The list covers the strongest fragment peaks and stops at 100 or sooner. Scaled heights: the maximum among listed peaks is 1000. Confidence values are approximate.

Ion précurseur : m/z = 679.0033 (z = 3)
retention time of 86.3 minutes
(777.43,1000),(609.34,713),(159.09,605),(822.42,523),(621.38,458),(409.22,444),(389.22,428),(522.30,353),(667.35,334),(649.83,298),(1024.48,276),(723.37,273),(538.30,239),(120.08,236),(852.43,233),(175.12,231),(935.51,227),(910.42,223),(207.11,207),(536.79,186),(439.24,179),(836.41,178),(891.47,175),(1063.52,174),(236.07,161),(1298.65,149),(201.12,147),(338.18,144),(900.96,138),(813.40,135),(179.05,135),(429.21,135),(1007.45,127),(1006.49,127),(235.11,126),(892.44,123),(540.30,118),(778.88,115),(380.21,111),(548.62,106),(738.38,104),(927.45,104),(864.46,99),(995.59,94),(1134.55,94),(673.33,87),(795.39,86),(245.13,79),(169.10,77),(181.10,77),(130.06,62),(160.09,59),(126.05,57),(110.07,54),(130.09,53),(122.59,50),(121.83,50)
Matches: {"FSPPPFVEAGDNPASIAYR": "99%"}
Molecular formula: C94H135N23O28
Theoretical neutral mass: 2033.9847 Da
From protein: Eukaryotic translation initiation factor 3 subunit 7, putative (TGME49_317720, A0A125YUR1)
Protein positions: 359-377
Assignments:
m/z 777.43: y7
m/z 609.34: y5
m/z 409.22: y3
m/z 389.22: y7++
m/z 522.30: y4
m/z 667.35: internal PPPFVE
m/z 538.30: internal PPPFV
m/z 120.08: immonium F
m/z 852.43: y16++
m/z 175.12: y1
m/z 207.11: a2
m/z 439.24: internal PPPF
m/z 891.47: y8
m/z 1063.52: y10
m/z 201.12: internal SI
m/z 338.18: y2
m/z 900.96: y17++
m/z 429.21: b4
m/z 1006.49: y9
m/z 235.11: b2
m/z 892.44: y17-NH3++
m/z 380.21: y7-H2O++
m/z 1134.55: y11
m/z 673.33: b6
m/z 795.39: y15-NH3++
m/z 245.13: internal PF
m/z 169.10: internal PA

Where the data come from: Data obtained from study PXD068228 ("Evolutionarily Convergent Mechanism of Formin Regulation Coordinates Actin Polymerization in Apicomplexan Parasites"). The sample material stems from Toxoplasma gondii ME49. Experimental condition: strain: ME49; extract: in-gel tryptic digest. Proteolysis was carried out with trypsin. Acquired on Orbitrap Eclipse.